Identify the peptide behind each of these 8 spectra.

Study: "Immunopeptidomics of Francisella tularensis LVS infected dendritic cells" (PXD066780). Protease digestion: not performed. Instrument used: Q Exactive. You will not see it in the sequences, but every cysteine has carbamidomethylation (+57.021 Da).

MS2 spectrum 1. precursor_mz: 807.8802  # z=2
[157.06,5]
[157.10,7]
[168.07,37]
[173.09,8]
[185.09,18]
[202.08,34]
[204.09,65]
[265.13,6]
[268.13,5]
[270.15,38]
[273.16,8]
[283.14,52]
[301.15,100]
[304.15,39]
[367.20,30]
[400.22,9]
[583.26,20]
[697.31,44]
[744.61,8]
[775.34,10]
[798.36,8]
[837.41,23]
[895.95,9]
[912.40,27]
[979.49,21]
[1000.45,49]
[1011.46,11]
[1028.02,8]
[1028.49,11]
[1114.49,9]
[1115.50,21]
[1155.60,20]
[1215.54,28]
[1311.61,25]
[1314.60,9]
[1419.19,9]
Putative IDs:
- NSVVTNPQGHYNPST (prob. 99%)
Fragment ions:
[157.06,5] <n/a>
[157.10,7] <internal PS-CO>
[168.07,37] <n/a>
[173.09,8] <n/a>
[185.09,18] <internal PS>
[202.08,34] <b_2>
[204.09,65] <n/a>
[265.13,6] <n/a>
[268.13,5] <n/a>
[270.15,38] <n/a>
[273.16,8] <a_3>
[283.14,52] <b_3-H2O>
[301.15,100] <b_3>
[304.15,39] <y_3>
[367.20,30] <n/a>
[400.22,9] <b_4>
[583.26,20] <internal PQGHY>
[697.31,44] <internal PQGHYN>
[744.61,8] <n/a>
[775.34,10] <y_7>
[798.36,8] <n/a>
[837.41,23] <n/a>
[895.95,9] <n/a>
[912.40,27] <n/a>
[979.49,21] <n/a>
[1000.45,49] <y_9>
[1011.46,11] <n/a>
[1028.02,8] <n/a>
[1028.49,11] <n/a>
[1114.49,9] <y_10>
[1115.50,21] <n/a>
[1155.60,20] <n/a>
[1215.54,28] <y_11>
[1311.61,25] <b_12>
[1314.60,9] <y_12>
[1419.19,9] <n/a>

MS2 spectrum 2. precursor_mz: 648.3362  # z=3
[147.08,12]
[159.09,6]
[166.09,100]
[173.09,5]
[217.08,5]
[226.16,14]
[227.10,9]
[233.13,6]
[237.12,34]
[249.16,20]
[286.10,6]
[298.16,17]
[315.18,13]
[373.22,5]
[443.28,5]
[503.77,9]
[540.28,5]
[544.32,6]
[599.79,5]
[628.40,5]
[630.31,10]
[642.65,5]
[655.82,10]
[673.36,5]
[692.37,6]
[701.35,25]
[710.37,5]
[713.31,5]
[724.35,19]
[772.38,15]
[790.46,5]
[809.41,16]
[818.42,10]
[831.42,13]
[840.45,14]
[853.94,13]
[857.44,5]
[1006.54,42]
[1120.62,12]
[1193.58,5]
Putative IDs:
- KWKALYTDPKSSETAAF (prob. 90%)
Fragment ions:
[147.08,12] <n/a>
[159.09,6] <immonium W>
[166.09,100] <y_1>
[173.09,5] <internal TA>
[217.08,5] <internal TD>
[226.16,14] <internal PK>
[227.10,9] <n/a>
[233.13,6] <n/a>
[237.12,34] <y_2>
[249.16,20] <n/a>
[286.10,6] <n/a>
[298.16,17] <b_2-NH3>
[315.18,13] <b_2>
[373.22,5] <n/a>
[443.28,5] <b_3>
[503.77,9] <b_8 2+>
[540.28,5] <n/a>
[544.32,6] <n/a>
[599.79,5] <n/a>
[628.40,5] <n/a>
[630.31,10] <internal PKSSET>
[642.65,5] <n/a>
[655.82,10] <n/a>
[673.36,5] <n/a>
[692.37,6] <n/a>
[701.35,25] <n/a>
[710.37,5] <n/a>
[713.31,5] <n/a>
[724.35,19] <n/a>
[772.38,15] <n/a>
[790.46,5] <b_6>
[809.41,16] <b_14-H2O 2+>
[818.42,10] <b_14 2+>
[831.42,13] <n/a>
[840.45,14] <n/a>
[853.94,13] <b_15 2+>
[857.44,5] <n/a>
[1006.54,42] <b_8>
[1120.62,12] <n/a>
[1193.58,5] <n/a>

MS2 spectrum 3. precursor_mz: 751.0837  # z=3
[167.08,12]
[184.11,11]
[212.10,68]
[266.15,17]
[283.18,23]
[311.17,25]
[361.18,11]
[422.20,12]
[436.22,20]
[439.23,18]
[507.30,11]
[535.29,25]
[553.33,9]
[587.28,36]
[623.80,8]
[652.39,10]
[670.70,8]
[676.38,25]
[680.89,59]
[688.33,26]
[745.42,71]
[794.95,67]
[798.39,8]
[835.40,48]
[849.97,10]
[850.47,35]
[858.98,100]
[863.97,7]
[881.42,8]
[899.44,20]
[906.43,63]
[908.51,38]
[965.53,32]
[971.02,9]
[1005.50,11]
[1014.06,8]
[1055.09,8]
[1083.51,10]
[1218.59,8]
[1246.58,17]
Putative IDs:
- (-17.03)-QLPNVQVEGPTPNRPRKQLP (prob. 90%)
Fragment ions:
[167.08,12] <n/a>
[184.11,11] <internal PN-CO>
[212.10,68] <internal PN>
[266.15,17] <n/a>
[283.18,23] <n/a>
[311.17,25] <internal PNV>
[361.18,11] <n/a>
[422.20,12] <n/a>
[436.22,20] <b_4>
[439.23,18] <internal PNVQ>
[507.30,11] <a_5>
[535.29,25] <b_5>
[553.33,9] <y_9 2+>
[587.28,36] <n/a>
[623.80,8] <n/a>
[652.39,10] <y_11 2+>
[670.70,8] <n/a>
[676.38,25] <y_18 3+>
[680.89,59] <y_12 2+>
[688.33,26] <n/a>
[745.42,71] <y_13 2+>
[794.95,67] <y_14 2+>
[798.39,8] <n/a>
[835.40,48] <n/a>
[849.97,10] <y_15-H2O 2+>
[850.47,35] <y_15-NH3 2+>
[858.98,100] <y_15 2+>
[863.97,7] <n/a>
[881.42,8] <n/a>
[899.44,20] <n/a>
[906.43,63] <n/a>
[908.51,38] <y_16 2+>
[965.53,32] <y_17 2+>
[971.02,9] <n/a>
[1005.50,11] <n/a>
[1014.06,8] <y_18 2+>
[1055.09,8] <n/a>
[1083.51,10] <n/a>
[1218.59,8] <n/a>
[1246.58,17] <n/a>

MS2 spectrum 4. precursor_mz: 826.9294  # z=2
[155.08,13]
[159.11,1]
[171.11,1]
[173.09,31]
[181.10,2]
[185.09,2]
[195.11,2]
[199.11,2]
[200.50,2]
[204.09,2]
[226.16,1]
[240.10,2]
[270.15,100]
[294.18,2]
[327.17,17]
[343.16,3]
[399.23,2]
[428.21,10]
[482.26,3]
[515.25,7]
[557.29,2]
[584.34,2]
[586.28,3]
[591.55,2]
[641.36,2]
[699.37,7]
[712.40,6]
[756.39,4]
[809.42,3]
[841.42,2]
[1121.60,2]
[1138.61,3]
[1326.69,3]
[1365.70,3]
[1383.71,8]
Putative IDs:
- DPSKTGIGAPTISTGPPG (prob. 90%)
Fragment ions:
[155.08,13] <y_2-H2O>
[159.11,1] <n/a>
[171.11,1] <internal GI>
[173.09,31] <y_2>
[181.10,2] <internal PT-H2O>
[185.09,2] <a_2>
[195.11,2] <internal PP>
[199.11,2] <internal PT>
[200.50,2] <n/a>
[204.09,2] <n/a>
[226.16,1] <n/a>
[240.10,2] <n/a>
[270.15,100] <y_3>
[294.18,2] <n/a>
[327.17,17] <y_4>
[343.16,3] <internal STGP>
[399.23,2] <internal PTIS>
[428.21,10] <b_4>
[482.26,3] <n/a>
[515.25,7] <y_6>
[557.29,2] <internal PTISTG>
[584.34,2] <internal PSKTGI>
[586.28,3] <b_6>
[591.55,2] <n/a>
[641.36,2] <n/a>
[699.37,7] <b_7>
[712.40,6] <n/a>
[756.39,4] <b_8>
[809.42,3] <b_9-H2O>
[841.42,2] <n/a>
[1121.60,2] <n/a>
[1138.61,3] <b_12>
[1326.69,3] <b_14>
[1365.70,3] <b_15-H2O>
[1383.71,8] <b_15>

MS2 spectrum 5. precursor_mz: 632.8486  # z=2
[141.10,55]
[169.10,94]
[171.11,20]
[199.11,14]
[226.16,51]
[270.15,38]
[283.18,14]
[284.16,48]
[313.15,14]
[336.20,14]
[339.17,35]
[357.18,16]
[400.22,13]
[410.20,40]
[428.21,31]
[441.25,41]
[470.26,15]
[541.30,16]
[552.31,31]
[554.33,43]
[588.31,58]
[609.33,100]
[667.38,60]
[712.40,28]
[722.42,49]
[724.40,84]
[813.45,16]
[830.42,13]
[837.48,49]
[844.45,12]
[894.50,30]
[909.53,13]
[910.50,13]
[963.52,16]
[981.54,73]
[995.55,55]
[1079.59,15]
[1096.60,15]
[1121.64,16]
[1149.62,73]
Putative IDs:
- APTSALGPKASPAP (prob. 99%)
Fragment ions:
[141.10,55] <a_2>
[169.10,94] <b_2>
[171.11,20] <internal LG>
[199.11,14] <internal PT>
[226.16,51] <internal PK>
[270.15,38] <b_3>
[283.18,14] <internal GPK>
[284.16,48] <y_3>
[313.15,14] <n/a>
[336.20,14] <n/a>
[339.17,35] <b_4-H2O>
[357.18,16] <b_4>
[400.22,13] <a_5>
[410.20,40] <b_5-H2O>
[428.21,31] <b_5>
[441.25,41] <n/a>
[470.26,15] <internal PTSAL>
[541.30,16] <b_6>
[552.31,31] <y_6-H2O>
[554.33,43] <n/a>
[588.31,58] <n/a>
[609.33,100] <n/a>
[667.38,60] <y_7>
[712.40,28] <n/a>
[722.42,49] <n/a>
[724.40,84] <y_8>
[813.45,16] <n/a>
[830.42,13] <n/a>
[837.48,49] <y_9>
[844.45,12] <n/a>
[894.50,30] <b_10>
[909.53,13] <n/a>
[910.50,13] <n/a>
[963.52,16] <b_11-H2O>
[981.54,73] <b_11>
[995.55,55] <y_11>
[1079.59,15] <n/a>
[1096.60,15] <y_12>
[1121.64,16] <a_13>
[1149.62,73] <b_13>

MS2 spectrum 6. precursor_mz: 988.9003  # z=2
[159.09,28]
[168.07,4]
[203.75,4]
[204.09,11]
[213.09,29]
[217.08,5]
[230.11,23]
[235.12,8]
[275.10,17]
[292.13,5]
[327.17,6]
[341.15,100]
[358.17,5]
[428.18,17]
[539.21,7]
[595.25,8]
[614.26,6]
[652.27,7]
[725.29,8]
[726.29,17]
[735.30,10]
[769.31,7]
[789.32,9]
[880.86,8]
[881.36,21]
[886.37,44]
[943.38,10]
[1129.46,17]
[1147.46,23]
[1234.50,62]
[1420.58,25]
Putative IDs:
- ESPDQWSSSSPHSASDWS (prob. 90%)
Fragment ions:
[159.09,28] <immonium W>
[168.07,4] <n/a>
[203.75,4] <n/a>
[204.09,11] <n/a>
[213.09,29] <internal PD>
[217.08,5] <b_2>
[230.11,23] <n/a>
[235.12,8] <internal PH>
[275.10,17] <n/a>
[292.13,5] <y_2>
[327.17,6] <n/a>
[341.15,100] <internal PDQ>
[358.17,5] <n/a>
[428.18,17] <internal SPDQ>
[539.21,7] <b_5-H2O>
[595.25,8] <internal PHSASD>
[614.26,6] <internal PDQWS>
[652.27,7] <n/a>
[725.29,8] <b_6-H2O>
[726.29,17] <n/a>
[735.30,10] <n/a>
[769.31,7] <n/a>
[789.32,9] <y_7>
[880.86,8] <y_16 2+>
[881.36,21] <n/a>
[886.37,44] <y_8>
[943.38,10] <n/a>
[1129.46,17] <y_11-H2O>
[1147.46,23] <y_11>
[1234.50,62] <y_12>
[1420.58,25] <y_13>

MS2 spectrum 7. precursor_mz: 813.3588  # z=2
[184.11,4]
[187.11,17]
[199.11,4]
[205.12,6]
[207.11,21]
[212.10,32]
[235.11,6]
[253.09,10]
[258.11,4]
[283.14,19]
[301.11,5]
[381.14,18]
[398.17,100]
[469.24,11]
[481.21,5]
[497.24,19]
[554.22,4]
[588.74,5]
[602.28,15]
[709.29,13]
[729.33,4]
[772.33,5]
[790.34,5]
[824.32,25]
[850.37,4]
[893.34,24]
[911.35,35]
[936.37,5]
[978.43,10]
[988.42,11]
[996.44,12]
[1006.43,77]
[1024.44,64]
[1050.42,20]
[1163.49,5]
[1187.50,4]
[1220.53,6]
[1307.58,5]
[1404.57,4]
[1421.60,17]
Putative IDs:
- SFSSYHDSIPNADVS (prob. 90%)
Fragment ions:
[184.11,4] <internal PN-CO>
[187.11,17] <y_2-H2O>
[199.11,4] <n/a>
[205.12,6] <y_2>
[207.11,21] <a_2>
[212.10,32] <internal PN>
[235.11,6] <b_2>
[253.09,10] <internal HD>
[258.11,4] <n/a>
[283.14,19] <internal PNA>
[301.11,5] <internal NAD>
[381.14,18] <n/a>
[398.17,100] <internal PNAD>
[469.24,11] <n/a>
[481.21,5] <n/a>
[497.24,19] <internal PNADV>
[554.22,4] <b_5-H2O>
[588.74,5] <n/a>
[602.28,15] <y_6>
[709.29,13] <b_6>
[729.33,4] <n/a>
[772.33,5] <n/a>
[790.34,5] <n/a>
[824.32,25] <b_7>
[850.37,4] <n/a>
[893.34,24] <b_8-H2O>
[911.35,35] <b_8>
[936.37,5] <n/a>
[978.43,10] <n/a>
[988.42,11] <n/a>
[996.44,12] <a_9>
[1006.43,77] <b_9-H2O>
[1024.44,64] <b_9>
[1050.42,20] <n/a>
[1163.49,5] <n/a>
[1187.50,4] <n/a>
[1220.53,6] <n/a>
[1307.58,5] <n/a>
[1404.57,4] <b_13-NH3>
[1421.60,17] <b_13>

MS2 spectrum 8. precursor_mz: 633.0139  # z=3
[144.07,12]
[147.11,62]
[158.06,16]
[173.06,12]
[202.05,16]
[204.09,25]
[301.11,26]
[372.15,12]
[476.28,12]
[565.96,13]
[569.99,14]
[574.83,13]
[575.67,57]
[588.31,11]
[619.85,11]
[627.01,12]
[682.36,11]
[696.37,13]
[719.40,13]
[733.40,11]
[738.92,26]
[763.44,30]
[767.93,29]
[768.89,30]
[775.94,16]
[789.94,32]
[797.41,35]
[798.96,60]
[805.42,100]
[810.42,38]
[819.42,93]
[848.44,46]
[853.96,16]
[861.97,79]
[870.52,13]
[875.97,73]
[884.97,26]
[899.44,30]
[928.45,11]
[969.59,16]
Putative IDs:
- GDQAGTRELVAPRANTLK (prob. 90%)
Fragment ions:
[144.07,12] <n/a>
[147.11,62] <y_1>
[158.06,16] <n/a>
[173.06,12] <b_2>
[202.05,16] <n/a>
[204.09,25] <n/a>
[301.11,26] <b_3>
[372.15,12] <b_4>
[476.28,12] <n/a>
[565.96,13] <n/a>
[569.99,14] <n/a>
[574.83,13] <n/a>
[575.67,57] <y_16 3+>
[588.31,11] <n/a>
[619.85,11] <n/a>
[627.01,12] <parent-H2O 3+>
[682.36,11] <n/a>
[696.37,13] <n/a>
[719.40,13] <n/a>
[733.40,11] <n/a>
[738.92,26] <n/a>
[763.44,30] <y_14 2+>
[767.93,29] <n/a>
[768.89,30] <b_15 2+>
[775.94,16] <n/a>
[789.94,32] <n/a>
[797.41,35] <n/a>
[798.96,60] <y_15 2+>
[805.42,100] <n/a>
[810.42,38] <b_16-H2O 2+>
[819.42,93] <b_16 2+>
[848.44,46] <n/a>
[853.96,16] <n/a>
[861.97,79] <n/a>
[870.52,13] <y_8>
[875.97,73] <b_17 2+>
[884.97,26] <n/a>
[899.44,30] <n/a>
[928.45,11] <b_9>
[969.59,16] <y_9>